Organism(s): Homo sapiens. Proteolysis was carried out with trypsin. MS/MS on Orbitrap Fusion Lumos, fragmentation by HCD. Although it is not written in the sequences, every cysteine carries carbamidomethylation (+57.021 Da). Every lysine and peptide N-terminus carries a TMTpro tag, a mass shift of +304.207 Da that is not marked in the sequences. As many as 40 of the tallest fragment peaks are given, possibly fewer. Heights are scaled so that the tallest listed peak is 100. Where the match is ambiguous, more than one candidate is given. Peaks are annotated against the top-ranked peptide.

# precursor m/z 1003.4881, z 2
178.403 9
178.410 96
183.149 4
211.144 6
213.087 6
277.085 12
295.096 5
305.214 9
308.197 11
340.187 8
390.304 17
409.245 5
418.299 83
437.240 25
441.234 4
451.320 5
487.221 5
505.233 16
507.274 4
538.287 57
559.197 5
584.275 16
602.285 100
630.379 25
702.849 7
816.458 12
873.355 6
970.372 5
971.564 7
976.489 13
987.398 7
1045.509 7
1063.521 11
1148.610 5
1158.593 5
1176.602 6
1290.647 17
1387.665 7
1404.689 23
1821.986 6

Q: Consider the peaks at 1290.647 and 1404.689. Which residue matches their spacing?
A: Observed difference: 114.042. Matching residue: asparagine (N). Residue mass: 114.043.

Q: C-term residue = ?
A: Methionine, written M.

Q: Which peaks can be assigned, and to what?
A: 295.10 = y2, 505.23 = y4, 602.29 = y5, 418.30 = b1, 630.38 = b3, 816.46 = b4, 976.49 = b5, 1063.52 = b6, 1176.60 = b7, 1290.65 = b8, 1404.69 = b9, 277.09 = y2-18, 441.23 = y4-64, 487.22 = y4-18, 538.29 = y5-64, 584.28 = y5-18, 1045.51 = b6-18, 1158.59 = b7-18, 1387.67 = b9-17, 390.30 = a1, 1148.61 = a7, 183.15 = internal PL-28, 211.14 = internal PL, 213.09 = internal PD, 308.20 = internal PPL, 340.19 = internal PLE, 437.24 = internal PPLE, 559.20 = internal PDWC, 305.21 = intact tag

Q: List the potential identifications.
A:
1. IPDWCSLNNPPLEM[Oxidation] (confident)

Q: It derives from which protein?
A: Actin-related protein 10 (ACTR10, Q9NZ32), residues 384 to 397.